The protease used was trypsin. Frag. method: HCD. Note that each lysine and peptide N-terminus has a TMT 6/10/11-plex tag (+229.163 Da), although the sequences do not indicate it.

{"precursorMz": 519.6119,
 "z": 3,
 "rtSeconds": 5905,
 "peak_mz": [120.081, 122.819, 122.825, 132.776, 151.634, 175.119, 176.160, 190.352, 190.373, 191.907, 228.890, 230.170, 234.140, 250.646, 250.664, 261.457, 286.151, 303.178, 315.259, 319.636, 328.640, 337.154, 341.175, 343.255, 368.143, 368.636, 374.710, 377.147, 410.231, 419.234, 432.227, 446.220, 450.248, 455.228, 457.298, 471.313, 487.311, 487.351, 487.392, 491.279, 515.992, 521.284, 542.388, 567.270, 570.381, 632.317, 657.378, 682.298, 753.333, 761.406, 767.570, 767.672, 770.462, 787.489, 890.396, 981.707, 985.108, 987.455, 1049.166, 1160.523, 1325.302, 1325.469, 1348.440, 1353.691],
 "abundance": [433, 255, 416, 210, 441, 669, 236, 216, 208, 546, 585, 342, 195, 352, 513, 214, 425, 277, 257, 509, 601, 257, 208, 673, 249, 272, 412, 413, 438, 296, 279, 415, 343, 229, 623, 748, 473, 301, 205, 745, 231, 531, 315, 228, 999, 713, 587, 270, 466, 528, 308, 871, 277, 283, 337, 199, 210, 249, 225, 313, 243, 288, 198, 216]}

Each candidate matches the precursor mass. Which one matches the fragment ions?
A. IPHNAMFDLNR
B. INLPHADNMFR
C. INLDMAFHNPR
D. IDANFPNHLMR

Selected: B, INLPHADNMFR. Match counts for b and y ions: 2 for A, 9 for B, 5 for C and 2 for D.

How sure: secure
Fragment matches: b_3 = 570.381, b_1 = 343.255, y_1 = 175.119, b_2 = 457.298, y_6 = 753.333, immonium F = 120.081, tag ion = 230.170, y_7 = 890.396, a_3 = 542.388, y_5 = 682.298, a_1 = 315.259, y_8 = 987.455, y_4 = 567.270